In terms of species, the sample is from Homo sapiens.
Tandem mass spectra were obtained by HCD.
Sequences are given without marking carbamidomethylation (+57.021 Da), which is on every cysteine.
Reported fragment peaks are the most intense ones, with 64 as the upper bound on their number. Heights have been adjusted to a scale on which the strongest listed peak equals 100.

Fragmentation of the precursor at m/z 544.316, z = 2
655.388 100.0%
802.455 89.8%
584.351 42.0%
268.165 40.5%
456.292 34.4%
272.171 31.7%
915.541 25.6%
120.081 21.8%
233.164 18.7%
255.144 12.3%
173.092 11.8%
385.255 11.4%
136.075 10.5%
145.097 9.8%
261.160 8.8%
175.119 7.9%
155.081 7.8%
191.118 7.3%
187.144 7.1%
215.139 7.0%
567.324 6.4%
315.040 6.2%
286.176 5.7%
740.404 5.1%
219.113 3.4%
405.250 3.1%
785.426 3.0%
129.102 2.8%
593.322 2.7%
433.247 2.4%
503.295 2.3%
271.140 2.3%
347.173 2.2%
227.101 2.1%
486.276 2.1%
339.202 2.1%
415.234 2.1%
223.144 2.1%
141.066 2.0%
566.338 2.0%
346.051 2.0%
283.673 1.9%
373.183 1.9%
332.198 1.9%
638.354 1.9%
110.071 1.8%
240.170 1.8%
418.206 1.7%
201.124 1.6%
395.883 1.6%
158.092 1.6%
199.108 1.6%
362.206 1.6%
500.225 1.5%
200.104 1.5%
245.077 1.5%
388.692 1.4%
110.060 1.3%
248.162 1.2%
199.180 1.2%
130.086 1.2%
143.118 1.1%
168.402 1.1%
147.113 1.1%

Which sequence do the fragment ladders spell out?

Precursor m/z = 544.316, charge = 2+, neutral mass = 1086.617 Da.

y fragments, read from the C-terminus, starting with one water and one proton (19.018):
y1 175.119: +156.101 = R
y2 272.171: +97.052 = P
y3 385.255: +113.084 = L/I
y4 456.292: +71.037 = A
y5 584.351: +128.059 = Q
y6 655.388: +71.037 = A
y7 802.455: +147.067 = F
y8 915.541: +113.086 = L/I
Interval from the last y ion to the full peptide (MH+): 172.08 = a gap that fits A + T (order open)

b ions read from the N-terminal end; the starting point is a proton (1.007):
b2 173.092: +172.085 = a gap that fits A + T (order open)
b3 286.176: +113.084 = L/I
b4 433.247: +147.071 = F

So far the sequence reads [172.085]LFAQALPR, with masses in place of the unread parts. Leu and Ile weigh the same, so both are written L.

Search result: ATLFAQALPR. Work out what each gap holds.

172.085 Da is AT, whose residues add up to 172.085.
Whole peptide: calculated 1086.619 Da, measured 1086.617.

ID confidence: 99%
Peak annotations: 120.08: F immonium; 145.10: a2; 155.08: b2-18; 158.09: y1-17; 173.09: b2; 175.12: y1; 187.14: internal TL-28; 191.12: internal FA-28; 200.10: internal AQ; 215.14: internal TL; 219.11: internal FA; 233.16: internal LF-28; 255.14: y2-17; 261.16: internal LF; 268.17: b3-18; 271.14: internal AQA; 272.17: y2; 286.18: b3; 332.20: internal LFA; 347.17: internal FAQ; 362.21: internal TLF; 385.26: y3; 405.25: a4; 415.23: b4-18; 418.21: internal FAQA; 433.25: b4; 456.29: y4; 567.32: y5-17; 584.35: y5; 655.39: y6; 785.43: y7-17; 802.46: y7; 915.54: y8